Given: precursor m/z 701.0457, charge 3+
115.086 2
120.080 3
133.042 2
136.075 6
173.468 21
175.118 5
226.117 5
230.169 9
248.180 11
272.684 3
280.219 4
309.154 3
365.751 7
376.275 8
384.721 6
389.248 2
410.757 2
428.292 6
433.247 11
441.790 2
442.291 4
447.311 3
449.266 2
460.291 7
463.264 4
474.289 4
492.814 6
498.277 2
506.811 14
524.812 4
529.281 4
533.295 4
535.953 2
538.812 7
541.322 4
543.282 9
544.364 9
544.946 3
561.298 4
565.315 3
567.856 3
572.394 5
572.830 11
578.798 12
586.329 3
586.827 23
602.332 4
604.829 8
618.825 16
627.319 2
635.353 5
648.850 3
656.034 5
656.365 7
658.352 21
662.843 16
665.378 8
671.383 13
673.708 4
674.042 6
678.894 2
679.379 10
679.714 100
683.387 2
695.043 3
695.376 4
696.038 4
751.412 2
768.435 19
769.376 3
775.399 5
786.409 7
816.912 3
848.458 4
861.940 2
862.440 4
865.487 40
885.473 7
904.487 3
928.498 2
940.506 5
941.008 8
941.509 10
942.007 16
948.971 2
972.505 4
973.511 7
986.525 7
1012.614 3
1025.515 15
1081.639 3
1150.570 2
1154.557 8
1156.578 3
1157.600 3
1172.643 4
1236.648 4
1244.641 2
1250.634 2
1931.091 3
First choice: (+229.16)-K(+229.16)M(+15.99)NVEC(+57.02)PPPLTNAR, probability 0.99
Chemical formula: C84[13C]8H155N23[15N]2O26S2; Calculated mass: 2100.1226 Da; Precursor error: -3.5 ppm; Matched intensity: 42%; Bond coverage: 8 of 13; Organism: Chaetomium thermophilum
Peaks accounted for: imm C(cam) (133.042), y1 (175.118), intact tag (230.169), y7(2+) (384.721), y8(2+) (433.247), b4(2+) (474.289), b5(2+) (538.812), b6(2+) (618.825), y11(2+) (627.319), b7-H2O(2+) (658.352), y6 (671.383), p-CH4SO(3+) (679.714), p-H2O(3+) (695.043), p-NH3(3+) (695.376), y7-NH3 (751.412), y7 (768.435), y8-NH3 (848.458), y8 (865.487), b12(2+) (928.498), b5-CH4SO (1012.614), y9 (1025.515), y10 (1154.557), b6-CH4SO (1172.643), b6 (1236.648)

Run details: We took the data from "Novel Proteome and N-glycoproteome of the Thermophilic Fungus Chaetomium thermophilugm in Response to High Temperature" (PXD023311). Sample source (organism): Thermochaetoides thermophila. The sample: strain: CGMCC 3.17990; material: mycelium; medium: CCM medium; time: 3 days growth; temperature: 30, 50 and 55 °C mixed in one TMT set; fraction: 18. The protein sample was treated with trypsin for digestion. Fragmentation: HCD; instrument: Q Exactive Plus.